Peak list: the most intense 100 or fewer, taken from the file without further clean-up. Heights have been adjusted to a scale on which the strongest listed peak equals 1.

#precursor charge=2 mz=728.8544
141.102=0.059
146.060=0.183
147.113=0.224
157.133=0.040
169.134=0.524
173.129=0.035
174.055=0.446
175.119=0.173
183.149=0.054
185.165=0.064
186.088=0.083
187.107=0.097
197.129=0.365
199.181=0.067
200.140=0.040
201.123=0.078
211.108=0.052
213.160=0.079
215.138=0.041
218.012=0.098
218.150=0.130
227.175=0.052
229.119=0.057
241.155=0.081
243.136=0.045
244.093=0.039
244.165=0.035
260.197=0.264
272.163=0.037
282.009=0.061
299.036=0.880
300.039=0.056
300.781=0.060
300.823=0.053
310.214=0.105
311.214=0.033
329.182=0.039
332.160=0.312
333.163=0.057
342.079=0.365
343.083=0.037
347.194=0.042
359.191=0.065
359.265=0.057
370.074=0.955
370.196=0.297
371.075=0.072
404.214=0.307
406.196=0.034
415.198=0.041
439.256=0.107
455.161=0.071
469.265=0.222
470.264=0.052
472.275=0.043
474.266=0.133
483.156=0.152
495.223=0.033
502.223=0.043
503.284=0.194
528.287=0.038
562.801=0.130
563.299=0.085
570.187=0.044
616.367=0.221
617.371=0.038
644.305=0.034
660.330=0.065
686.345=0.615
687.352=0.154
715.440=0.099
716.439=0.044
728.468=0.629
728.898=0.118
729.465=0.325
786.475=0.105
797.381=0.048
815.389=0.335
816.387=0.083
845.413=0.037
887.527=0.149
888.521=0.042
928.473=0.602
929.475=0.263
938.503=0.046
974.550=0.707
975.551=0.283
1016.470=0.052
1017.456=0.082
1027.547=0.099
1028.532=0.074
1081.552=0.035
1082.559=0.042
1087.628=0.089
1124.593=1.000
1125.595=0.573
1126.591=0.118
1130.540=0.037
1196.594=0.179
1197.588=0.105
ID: C(triox)M(ox)ALSTAVLVGEAK
Reliability: strong, 90%
Theoretical neutral mass: 1455.6949 Da; Error: -0.5 ppm; Backbone bonds with an ion: 12 of 13; Source protein: Methylmalonate-semialdehyde/malonate-semialdehyde dehydrogenase [acylating], mitochondrial (Aldh6a1, Q02253); Protein's organism: Rattus norvegicus; Measured neutral mass: 1455.694 Da; Order not shown by the fragments: C1-M2
Assignments:
| m/z | ion |
|---|---|
| 147.113 | y1 |
| 200.140 | y2-18 |
| 201.123 | y2-17 |
| 218.150 | y2 |
| 299.036 | b2 |
| 300.039 | b2 isotope |
| 329.182 | y3-18 |
| 342.079 | a3 |
| 343.083 | a3 isotope |
| 347.194 | y3 |
| 359.191 | internal STAV |
| 370.074 | b3 |
| 371.075 | b3 isotope |
| 404.214 | y4 |
| 455.161 | a4 |
| 483.156 | b4 |
| 503.284 | y5 |
| 570.187 | b5 |
| 616.367 | y6 |
| 617.371 | y6 isotope |
| 715.440 | y7 |
| 716.439 | y7 isotope |
| 786.475 | y8 |
| 887.527 | y9 |
| 974.550 | y10 |
| 975.551 | y10 isotope |
| 1087.628 | y11 |

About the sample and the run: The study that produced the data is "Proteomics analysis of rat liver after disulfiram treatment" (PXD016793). Sample: Rattus norvegicus. Sample details: strain: Sprague-Dawley; material: liver; treatment: none (standard diet alone); dose: 0 mg/kg body weight; medium: standard diet; time: 12 weeks. The sample was digested using trypsin. The peptide ions were fragmented by HCD; the mass spectrometer was Q Exactive.